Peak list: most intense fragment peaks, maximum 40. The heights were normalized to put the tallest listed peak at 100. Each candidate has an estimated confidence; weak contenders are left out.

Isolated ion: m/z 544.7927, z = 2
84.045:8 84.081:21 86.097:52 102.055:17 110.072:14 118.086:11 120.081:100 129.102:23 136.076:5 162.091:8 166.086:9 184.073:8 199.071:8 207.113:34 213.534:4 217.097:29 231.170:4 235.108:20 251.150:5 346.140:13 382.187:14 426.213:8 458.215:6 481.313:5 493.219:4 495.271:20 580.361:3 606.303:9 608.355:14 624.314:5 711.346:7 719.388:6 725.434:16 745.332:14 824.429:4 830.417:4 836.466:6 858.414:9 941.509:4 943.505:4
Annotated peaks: 118.086 -> y1 +V, 231.170 -> y2 +I, 481.313 -> y4 +HL, 725.434 -> y6 +PF, 941.509 -> y8 +SE, 235.108 -> b2 +FS, 745.332 -> b6, 858.414 -> b7 +L, 836.466 -> y7-18, 217.097 -> b2-18, 346.140 -> b3-18, 207.113 -> a2, 830.417 -> a7, 251.150 -> int(HL), 382.187 -> int(PFH), 495.271 -> int(PFHL), 608.355 -> int(PFHLI), 84.045 -> imm. E-18, 86.097 -> imm. L/I, 102.055 -> imm. E, 110.072 -> imm. H, 120.081 -> imm. F
Interpretation: FSEPFHLIV [very high]
Modified residues: none
Molecular formula: C54H77N11O13
Matched intensity: 75%
Backbone bonds with an ion: 7 of 8
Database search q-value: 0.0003
Protein match: Fc receptor-like A (FCRLA, Q7L513)
Location: 67-75
Taxon: Homo sapiens
Precursor neutral mass: 1087.571 Da
Stretches of unproven order: P4-F5

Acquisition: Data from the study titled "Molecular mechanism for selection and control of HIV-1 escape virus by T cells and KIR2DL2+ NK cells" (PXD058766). The study's record names Homo sapiens and Human immunodeficiency virus 1. Sample conditions: strain: CD4.221-C*12:02; material: B lymphoblastoid cells; treatment: HIV-1 NL4-3 PolV472A infection; genotype: virus Pol V472A mutant; time: 3 days post infection; extract: HLA class I peptides (W6/32 immunoprecipitation); fraction: even fraction pool. Protease digestion: not performed. What were the spectra measured on? Q Exactive HF.